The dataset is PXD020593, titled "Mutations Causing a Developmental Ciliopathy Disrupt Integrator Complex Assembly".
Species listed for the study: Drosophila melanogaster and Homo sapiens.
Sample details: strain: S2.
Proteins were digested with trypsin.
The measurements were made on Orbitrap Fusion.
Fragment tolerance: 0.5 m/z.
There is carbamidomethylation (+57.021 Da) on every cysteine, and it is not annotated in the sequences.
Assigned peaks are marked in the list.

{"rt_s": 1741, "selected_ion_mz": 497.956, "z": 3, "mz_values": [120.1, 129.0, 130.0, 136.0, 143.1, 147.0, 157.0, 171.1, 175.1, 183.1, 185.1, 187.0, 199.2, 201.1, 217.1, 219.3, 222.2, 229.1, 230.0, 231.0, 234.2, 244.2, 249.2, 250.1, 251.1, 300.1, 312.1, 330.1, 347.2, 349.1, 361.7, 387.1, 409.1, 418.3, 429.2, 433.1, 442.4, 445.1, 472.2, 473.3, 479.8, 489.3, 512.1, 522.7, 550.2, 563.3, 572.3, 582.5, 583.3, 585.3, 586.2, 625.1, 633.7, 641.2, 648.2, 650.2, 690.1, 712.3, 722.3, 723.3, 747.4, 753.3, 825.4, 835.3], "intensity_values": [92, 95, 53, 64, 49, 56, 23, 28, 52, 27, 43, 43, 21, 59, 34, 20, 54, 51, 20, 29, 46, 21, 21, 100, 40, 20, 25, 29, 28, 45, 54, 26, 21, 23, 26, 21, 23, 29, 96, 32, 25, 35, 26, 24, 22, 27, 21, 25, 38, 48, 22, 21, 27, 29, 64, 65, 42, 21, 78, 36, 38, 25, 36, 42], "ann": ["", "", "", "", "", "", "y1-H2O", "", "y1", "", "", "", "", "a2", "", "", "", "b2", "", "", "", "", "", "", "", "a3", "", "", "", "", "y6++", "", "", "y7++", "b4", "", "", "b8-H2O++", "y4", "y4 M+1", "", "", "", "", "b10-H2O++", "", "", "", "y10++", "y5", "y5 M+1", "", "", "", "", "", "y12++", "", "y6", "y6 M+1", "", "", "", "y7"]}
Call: IDVTEVIHLPSIR
Confidence: 0.99
Modifications: none | Formula: C67H114N18O20 | Calculated mass: 1490.8457 Da | Explained intensity: 32% | Bond coverage: 9 of 12 | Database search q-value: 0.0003 | Source protein: Protein slender lobes (sle, Q8INM3) | Residues: 471-483 | Protein's organism: Drosophila melanogaster